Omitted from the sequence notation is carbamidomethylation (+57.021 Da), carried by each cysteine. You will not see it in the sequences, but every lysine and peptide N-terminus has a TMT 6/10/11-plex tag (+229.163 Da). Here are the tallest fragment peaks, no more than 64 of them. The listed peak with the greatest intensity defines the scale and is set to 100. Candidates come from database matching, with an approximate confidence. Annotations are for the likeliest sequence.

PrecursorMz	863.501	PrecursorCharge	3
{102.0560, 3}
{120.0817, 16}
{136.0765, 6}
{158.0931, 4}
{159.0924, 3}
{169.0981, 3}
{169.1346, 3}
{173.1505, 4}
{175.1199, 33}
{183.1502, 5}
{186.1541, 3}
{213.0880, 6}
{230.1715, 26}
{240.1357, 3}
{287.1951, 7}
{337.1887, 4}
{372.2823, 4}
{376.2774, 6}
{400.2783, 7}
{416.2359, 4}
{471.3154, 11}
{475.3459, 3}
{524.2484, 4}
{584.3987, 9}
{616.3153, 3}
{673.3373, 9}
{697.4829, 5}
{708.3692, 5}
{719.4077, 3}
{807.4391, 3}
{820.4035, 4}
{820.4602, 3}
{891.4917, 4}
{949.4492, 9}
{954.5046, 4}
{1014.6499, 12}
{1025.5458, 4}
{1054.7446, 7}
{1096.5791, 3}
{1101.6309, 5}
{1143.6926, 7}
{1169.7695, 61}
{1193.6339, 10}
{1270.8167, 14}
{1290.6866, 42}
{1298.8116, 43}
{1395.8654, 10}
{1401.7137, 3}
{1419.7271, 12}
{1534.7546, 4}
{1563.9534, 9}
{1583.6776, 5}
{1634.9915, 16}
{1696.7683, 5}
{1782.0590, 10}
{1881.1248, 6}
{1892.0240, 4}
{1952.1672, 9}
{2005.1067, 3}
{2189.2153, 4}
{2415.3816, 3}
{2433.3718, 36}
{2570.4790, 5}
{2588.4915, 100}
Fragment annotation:
Imm-E: 102.0560
Imm-F: 120.0817
Imm-Y: 136.0765
y1-NH3: 158.0931
internal PA: 169.0981
y1: 175.1199
intact tag: 230.1715
internal PAA: 240.1357
b1: 287.1951
internal PPAA: 337.1887
a2: 372.2823
b2: 400.2783
b3: 471.3154
y4: 524.2484
b4: 584.3987
b5: 697.4829
y6: 708.3692
y7: 807.4391
y8: 954.5046
y9: 1025.5458
b6: 1054.7446
y10: 1096.5791
b7: 1169.7695
y11: 1193.6339
a8: 1270.8167
y12: 1290.6866
b8: 1298.8116
b9: 1395.8654
y13-H2O: 1401.7137
y13: 1419.7271
y14: 1534.7546
b11: 1563.9534
b12: 1634.9915
b13: 1782.0590
b14: 1881.1248
y15: 1892.0240
b15: 1952.1672
y16: 2005.1067
y18: 2189.2153
precursor: 2588.4915
Matches:
1. GLALLKDEPPAAFVALYADR	0.99
Chemical formula: C115[13C]8H196N26[15N]2O32; Monoisotopic mass: 2587.4780 Da; Matched intensity: 78%; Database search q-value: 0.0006; Species: Cupriavidus necator

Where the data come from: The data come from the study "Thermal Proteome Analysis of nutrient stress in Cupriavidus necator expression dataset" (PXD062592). The material is from Cupriavidus necator H16. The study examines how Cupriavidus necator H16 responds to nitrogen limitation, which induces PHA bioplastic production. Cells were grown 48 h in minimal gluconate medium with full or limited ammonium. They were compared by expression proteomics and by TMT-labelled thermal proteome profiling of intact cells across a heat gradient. Conditions of this sample: strain: H16; material: cells. Enzymatic digestion was performed using trypsin. The mass spectrometer used for acquisition was Q Exactive. Where isotope peaks gave a fragment's charge, it was converted to its singly charged m/z.